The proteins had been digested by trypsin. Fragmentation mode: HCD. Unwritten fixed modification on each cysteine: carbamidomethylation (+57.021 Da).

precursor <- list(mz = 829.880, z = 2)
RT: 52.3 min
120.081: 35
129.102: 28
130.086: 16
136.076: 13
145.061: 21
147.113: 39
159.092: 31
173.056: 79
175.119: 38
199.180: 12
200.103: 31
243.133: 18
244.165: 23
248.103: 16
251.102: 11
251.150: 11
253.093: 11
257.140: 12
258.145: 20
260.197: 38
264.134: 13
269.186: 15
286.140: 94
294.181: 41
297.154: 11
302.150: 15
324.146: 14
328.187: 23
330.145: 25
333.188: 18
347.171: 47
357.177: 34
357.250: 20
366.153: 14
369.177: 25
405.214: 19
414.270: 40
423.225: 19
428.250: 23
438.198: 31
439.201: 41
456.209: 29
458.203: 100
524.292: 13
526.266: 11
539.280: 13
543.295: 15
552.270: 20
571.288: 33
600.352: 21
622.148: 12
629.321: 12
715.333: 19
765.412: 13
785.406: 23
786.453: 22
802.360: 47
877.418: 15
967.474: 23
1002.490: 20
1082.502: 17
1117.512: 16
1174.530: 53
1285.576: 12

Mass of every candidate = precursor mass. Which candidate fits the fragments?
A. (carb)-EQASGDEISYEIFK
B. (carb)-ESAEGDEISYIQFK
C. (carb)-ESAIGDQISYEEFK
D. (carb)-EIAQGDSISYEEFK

Answer: D
The matched b and y ions number 3 for A, 4 for B, 7 for C and 12 for D.

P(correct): 99%
Fragment assignments:
120.081 imm F
129.102 y(1)-H2O
130.086 y(1)-NH3
136.076 imm Y
145.061 a(1)
147.113 y(1)
173.056 b(1)
258.145 a(2)
286.140 b(2)
294.181 y(2)
357.177 b(3)
405.214 y(3)-H2O
423.225 y(3)
552.270 y(4)
715.333 y(5)
802.360 y(6)
1002.490 y(8)
1117.512 y(9)
1174.530 y(10)
1285.576 y(11)-NH3